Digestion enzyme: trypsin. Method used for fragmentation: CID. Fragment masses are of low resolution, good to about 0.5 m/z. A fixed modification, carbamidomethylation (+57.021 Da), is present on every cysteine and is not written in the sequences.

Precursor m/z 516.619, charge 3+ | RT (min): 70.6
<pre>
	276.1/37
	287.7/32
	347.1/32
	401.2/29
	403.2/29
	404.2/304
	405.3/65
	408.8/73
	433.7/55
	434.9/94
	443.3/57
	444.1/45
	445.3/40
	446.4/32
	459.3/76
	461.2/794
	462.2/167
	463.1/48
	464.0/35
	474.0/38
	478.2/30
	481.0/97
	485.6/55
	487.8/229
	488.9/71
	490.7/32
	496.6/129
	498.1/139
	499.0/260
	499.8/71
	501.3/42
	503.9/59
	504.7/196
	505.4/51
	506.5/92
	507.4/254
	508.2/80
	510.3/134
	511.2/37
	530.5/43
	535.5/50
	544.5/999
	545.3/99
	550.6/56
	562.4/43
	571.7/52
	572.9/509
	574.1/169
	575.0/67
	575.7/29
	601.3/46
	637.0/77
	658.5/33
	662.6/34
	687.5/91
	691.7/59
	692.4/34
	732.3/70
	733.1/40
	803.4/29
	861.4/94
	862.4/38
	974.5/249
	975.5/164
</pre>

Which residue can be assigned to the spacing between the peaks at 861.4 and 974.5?
The gap amounts to 113.1; the matching residue is leucine or isoleucine (L/I) at residue mass 113.1.

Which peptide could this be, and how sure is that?
IGDIYAVELIGGATR
Probability: 0.99
Runners-up: none found

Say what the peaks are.
276.1 -> y2; 347.1 -> y3; 404.2 -> y4; 461.2 -> y5; 408.8 -> y8 2+; 562.4 -> b5; 732.3 -> b7; 861.4 -> b8; 974.5 -> b9; 487.8 -> b9 2+; 544.5 -> b10 2+; 572.9 -> b11 2+; 601.3 -> b12 2+; 687.5 -> b14 2+ or y7; 405.3 -> y4 isotope; 462.2 -> y5 isotope; 733.1 -> b7 isotope; 862.4 -> b8 isotope; 975.5 -> b9 isotope

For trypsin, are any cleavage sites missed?
None.

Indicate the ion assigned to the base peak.
For m/z 544.5, the assignment is b10 2+: the first 10 residues (IGDIYAVELI), charge 2+.

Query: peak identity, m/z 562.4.
That peak, m/z 562.4, is b5: the first 5 residues (IGDIY), charge 1+.